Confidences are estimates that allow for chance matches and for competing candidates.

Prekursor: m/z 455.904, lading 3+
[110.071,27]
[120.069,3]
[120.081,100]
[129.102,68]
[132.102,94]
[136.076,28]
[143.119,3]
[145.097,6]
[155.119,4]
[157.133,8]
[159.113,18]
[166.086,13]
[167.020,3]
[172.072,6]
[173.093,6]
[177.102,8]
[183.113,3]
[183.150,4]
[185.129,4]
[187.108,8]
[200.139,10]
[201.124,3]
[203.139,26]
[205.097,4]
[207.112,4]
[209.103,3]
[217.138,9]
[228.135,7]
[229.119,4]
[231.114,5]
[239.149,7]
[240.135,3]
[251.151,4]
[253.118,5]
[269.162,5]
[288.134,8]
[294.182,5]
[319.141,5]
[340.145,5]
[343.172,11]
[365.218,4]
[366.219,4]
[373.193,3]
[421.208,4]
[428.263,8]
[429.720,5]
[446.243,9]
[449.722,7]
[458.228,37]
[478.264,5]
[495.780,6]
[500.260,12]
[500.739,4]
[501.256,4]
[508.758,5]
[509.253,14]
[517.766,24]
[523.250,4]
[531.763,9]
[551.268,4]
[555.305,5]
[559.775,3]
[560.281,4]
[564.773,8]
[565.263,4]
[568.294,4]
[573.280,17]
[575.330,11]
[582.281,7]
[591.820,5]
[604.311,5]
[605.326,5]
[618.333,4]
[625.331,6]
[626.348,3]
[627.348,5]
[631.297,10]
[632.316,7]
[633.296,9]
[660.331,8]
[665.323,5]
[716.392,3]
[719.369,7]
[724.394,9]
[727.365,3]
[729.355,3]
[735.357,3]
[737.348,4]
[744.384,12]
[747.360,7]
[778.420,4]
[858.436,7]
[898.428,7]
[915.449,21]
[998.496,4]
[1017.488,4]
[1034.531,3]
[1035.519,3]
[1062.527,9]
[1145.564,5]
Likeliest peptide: KYAHMINGFTAL, probability 0.98
Modifications: none
Calculated mass: 1364.6911 Da
Matched intensity: 53%
From protein: Adenylosuccinate synthetase isozyme 2 (ADSS2, P30520)
Protein's organism: Homo sapiens
Annotation: 132.102 y1, 203.139 y2, 500.260 b4, 631.297 b5, 744.384 b6, 858.436 b7, 429.720 b7++, 915.449 b8, 458.228 b8++, 1062.527 b9, 531.763 b9++, 582.281 b10++, 185.129 y2-H2O, 604.311 y6-H2O, 727.365 b6-NH3, 421.208 b7-NH3++, 898.428 b8-NH3, 523.250 b9-NH3++, 1145.564 b10-H2O, 573.280 b10-H2O++, 716.392 a6, 145.097 int TA-CO, 172.072 int NG, 173.093 int TA, 177.102 int GF-CO, 200.139 int IN-CO, 205.097 int GF, 209.103 int AH, 228.135 int IN, 319.141 int NGF, 340.145 int AHM, 110.071 Imm-H, 120.081 Imm-F, 136.076 Imm-Y

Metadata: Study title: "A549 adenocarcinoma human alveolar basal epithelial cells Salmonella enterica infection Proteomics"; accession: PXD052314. The study's record names Escherichia coli and Homo sapiens. Conditions of this sample: strain: A549; material: cells. Was there a digestion step? No, the peptides were measured without protease treatment. Spectra were acquired by HCD fragmentation; the instrument was Orbitrap Exploris 480.